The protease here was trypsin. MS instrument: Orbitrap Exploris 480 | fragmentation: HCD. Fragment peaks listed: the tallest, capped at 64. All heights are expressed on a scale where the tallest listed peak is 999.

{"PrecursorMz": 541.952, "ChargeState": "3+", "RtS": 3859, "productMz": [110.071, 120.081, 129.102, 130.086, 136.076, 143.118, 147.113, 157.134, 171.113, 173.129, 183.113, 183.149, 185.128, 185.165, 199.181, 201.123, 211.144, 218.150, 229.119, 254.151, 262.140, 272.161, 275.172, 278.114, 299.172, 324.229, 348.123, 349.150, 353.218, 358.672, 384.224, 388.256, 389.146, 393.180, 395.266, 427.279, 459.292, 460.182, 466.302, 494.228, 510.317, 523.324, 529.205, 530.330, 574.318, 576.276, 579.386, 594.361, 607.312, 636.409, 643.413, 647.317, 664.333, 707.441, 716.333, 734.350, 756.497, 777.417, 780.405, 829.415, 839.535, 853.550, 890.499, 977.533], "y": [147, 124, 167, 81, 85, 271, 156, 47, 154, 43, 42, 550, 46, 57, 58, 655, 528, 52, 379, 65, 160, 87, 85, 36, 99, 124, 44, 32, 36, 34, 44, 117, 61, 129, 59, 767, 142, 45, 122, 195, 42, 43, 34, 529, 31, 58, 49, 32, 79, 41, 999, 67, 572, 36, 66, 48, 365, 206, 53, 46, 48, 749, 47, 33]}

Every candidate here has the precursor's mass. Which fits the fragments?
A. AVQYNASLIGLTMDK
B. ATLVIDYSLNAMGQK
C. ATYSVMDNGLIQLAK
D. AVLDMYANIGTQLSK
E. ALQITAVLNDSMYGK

Final answer: A, AVQYNASLIGLTMDK. In terms of matched b and y ions, the counts are 14 for A, 2 for B, 3 for C, 2 for D and 2 for E.

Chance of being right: 0.99
Matched peaks: 129.102 (y1-H2O); 130.086 (y1-NH3); 136.076 (imm. Y); 143.118 (a2); 147.113 (y1); 171.113 (b2); 254.151 (internal ASL-H2O); 262.140 (y2); 272.161 (internal ASL); 299.172 (b3); 348.123 (internal TMD); 349.150 (internal YNA); 393.180 (y3); 494.228 (y4); 576.276 (b5); 607.312 (y5); 647.317 (b6); 664.333 (y6); 716.333 (b7-H2O); 734.350 (b7); 777.417 (y7); 829.415 (b8-H2O); 890.499 (y8); 977.533 (y9)